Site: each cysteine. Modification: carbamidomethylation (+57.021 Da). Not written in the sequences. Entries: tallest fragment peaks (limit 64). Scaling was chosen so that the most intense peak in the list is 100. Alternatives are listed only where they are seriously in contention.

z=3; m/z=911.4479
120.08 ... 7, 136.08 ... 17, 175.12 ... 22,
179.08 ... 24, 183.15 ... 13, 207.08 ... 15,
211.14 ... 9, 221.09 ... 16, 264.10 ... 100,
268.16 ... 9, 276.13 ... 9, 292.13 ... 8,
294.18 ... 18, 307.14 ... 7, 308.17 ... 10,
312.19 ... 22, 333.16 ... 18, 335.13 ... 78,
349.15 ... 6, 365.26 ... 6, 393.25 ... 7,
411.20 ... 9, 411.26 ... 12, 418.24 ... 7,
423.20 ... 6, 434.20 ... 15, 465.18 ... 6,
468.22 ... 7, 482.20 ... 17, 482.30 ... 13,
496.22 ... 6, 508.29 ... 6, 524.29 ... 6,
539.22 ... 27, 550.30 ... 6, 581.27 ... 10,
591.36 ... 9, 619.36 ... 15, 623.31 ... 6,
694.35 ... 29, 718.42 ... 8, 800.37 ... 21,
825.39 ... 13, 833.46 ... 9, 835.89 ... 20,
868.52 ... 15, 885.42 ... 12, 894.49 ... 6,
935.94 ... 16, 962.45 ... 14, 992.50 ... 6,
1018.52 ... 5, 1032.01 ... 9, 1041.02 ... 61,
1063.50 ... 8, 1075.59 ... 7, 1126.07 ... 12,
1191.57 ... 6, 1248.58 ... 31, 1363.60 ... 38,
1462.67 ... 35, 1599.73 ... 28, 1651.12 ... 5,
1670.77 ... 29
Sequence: (+43.01)-YGAFGLPITVAHVDGQTHMLFGSDR (confidence 0.99)
Cleavages seen: 21 of 24; From protein: Glutathione S-transferase kappa 1 (GSTK1, Q9Y2Q3); Species: Homo sapiens; Measured neutral mass: 2731.322 Da; Order taken from the database: G15-Q16, G22-D24
Fragment ions:
120.08 ... 7 [imm F], 136.08 ... 17 [imm Y], 175.12 ... 22 [y1+],
179.08 ... 24 [a1+], 183.15 ... 13 [internal LP-CO], 207.08 ... 15 [b1+],
211.14 ... 9 [internal LP], 221.09 ... 16 [?], 264.10 ... 100 [b2+],
268.16 ... 9 [internal GLP], 276.13 ... 9 [internal GAF], 292.13 ... 8 [internal FGS],
294.18 ... 18 [internal PIT-H2O], 307.14 ... 7 [a3+], 308.17 ... 10 [internal VAH],
312.19 ... 22 [internal PIT], 333.16 ... 18 [internal GAFG], 335.13 ... 78 [b3+],
349.15 ... 6 [?], 365.26 ... 6 [?], 393.25 ... 7 [?],
411.20 ... 9 [?], 411.26 ... 12 [internal PITV], 418.24 ... 7 [?],
423.20 ... 6 [internal AHVD], 434.20 ... 15 [y4+], 465.18 ... 6 [?],
468.22 ... 7 [?], 482.20 ... 17 [b4+], 482.30 ... 13 [internal PITVA],
496.22 ... 6 [?], 508.29 ... 6 [?], 524.29 ... 6 [?],
539.22 ... 27 [b5+], 550.30 ... 6 [?], 581.27 ... 10 [y5+],
591.36 ... 9 [?], 619.36 ... 15 [internal PITVAH], 623.31 ... 6 [?],
694.35 ... 29 [y6+], 718.42 ... 8 [?], 800.37 ... 21 [y14++],
825.39 ... 13 [y7+], 833.46 ... 9 [?], 835.89 ... 20 [y15++],
868.52 ... 15 [?], 885.42 ... 12 [y16++], 894.49 ... 6 [?],
935.94 ... 16 [y17++], 962.45 ... 14 [y8+], 992.50 ... 6 [y18++],
1018.52 ... 5 [?], 1032.01 ... 9 [y19-H2O++], 1041.02 ... 61 [y19++],
1063.50 ... 8 [y9+], 1075.59 ... 7 [?], 1126.07 ... 12 [y21++],
1191.57 ... 6 [?], 1248.58 ... 31 [y11+], 1363.60 ... 38 [y12+],
1462.67 ... 35 [y13+], 1599.73 ... 28 [y14+], 1651.12 ... 5 [?],
1670.77 ... 29 [y15+]

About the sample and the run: Sample species: Homo sapiens. Conditions of this sample: clinical group: histologically normal; time: adult; material: CD4+ T cells; extract: basic reversed-phase peptide fractionation; method: basic reversed-phase fractionation, LTQ Orbitrap Elite; fraction: 02. The proteins had been digested by trypsin. The fragmentation method was HCD.